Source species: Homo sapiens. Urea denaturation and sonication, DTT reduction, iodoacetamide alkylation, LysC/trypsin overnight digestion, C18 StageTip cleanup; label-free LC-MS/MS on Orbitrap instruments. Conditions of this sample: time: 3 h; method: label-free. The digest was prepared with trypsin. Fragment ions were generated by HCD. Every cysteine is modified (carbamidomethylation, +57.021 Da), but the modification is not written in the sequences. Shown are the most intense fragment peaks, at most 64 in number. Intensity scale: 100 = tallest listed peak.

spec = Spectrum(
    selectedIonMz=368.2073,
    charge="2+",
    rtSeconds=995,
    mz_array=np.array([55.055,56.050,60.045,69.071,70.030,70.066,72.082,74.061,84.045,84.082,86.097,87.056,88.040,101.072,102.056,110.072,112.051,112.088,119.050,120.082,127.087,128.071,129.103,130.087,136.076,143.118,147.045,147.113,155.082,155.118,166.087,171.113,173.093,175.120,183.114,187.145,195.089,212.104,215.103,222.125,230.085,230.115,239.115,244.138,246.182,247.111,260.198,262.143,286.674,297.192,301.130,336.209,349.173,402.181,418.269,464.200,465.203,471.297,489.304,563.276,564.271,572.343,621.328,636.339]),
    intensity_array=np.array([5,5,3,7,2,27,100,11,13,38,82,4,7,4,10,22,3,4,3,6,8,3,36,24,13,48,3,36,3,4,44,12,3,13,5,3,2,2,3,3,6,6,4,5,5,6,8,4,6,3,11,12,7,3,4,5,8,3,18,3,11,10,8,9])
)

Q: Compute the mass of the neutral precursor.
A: The value is 734.400 Da, the product of (m/z − 1.00728) and 2.

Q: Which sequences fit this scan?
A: {"VM(ox)AGTLK": "99%"}

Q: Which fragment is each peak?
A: y1 at 147.113, y2 at 260.198, y4 at 418.269, y5 at 489.304, y6 at 636.339, b2 at 247.111, y1-H2O at 129.103, y1-NH3 at 130.087, y5-H2O at 471.297, y6-CH4SO at 572.343, b2-CH4SO at 183.114, precursor-CH4SO++ at 336.209, int AGT-H2O at 212.104, int AGT at 230.115, imm V at 72.082, imm T at 74.061, imm K-NH3 at 84.082, imm L/I at 86.097